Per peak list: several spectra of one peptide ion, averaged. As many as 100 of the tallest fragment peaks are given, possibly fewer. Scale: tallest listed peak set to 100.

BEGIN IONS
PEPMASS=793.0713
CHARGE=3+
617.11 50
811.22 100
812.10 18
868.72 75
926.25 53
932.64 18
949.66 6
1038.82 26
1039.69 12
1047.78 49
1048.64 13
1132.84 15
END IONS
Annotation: y8 = 949.66; y11++ +AVL = 617.11; y15++ = 811.22; y16++ +D = 868.72; y17++ +D = 926.25; y19++ +EN = 1047.78; y21++ +GL = 1132.84; y8-NH3 = 932.64; y19-H2O++ or y19-NH3++ = 1038.82
Best candidate: LGLENDDGSEDAVLPPRPVLDR
Confidence: probable, 90%
Other candidates: none
Theoretical neutral mass: 2376.1921 Da
Intensity explained: 90%
Residues the ladder does not order: G2-L3, E4-N5, G8-D11, A12-L14, P15-R22

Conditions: The sample under study is from Zea mays. Precursor fragmentation: HCD. Fragment masses are of low resolution, good to about 0.5 m/z.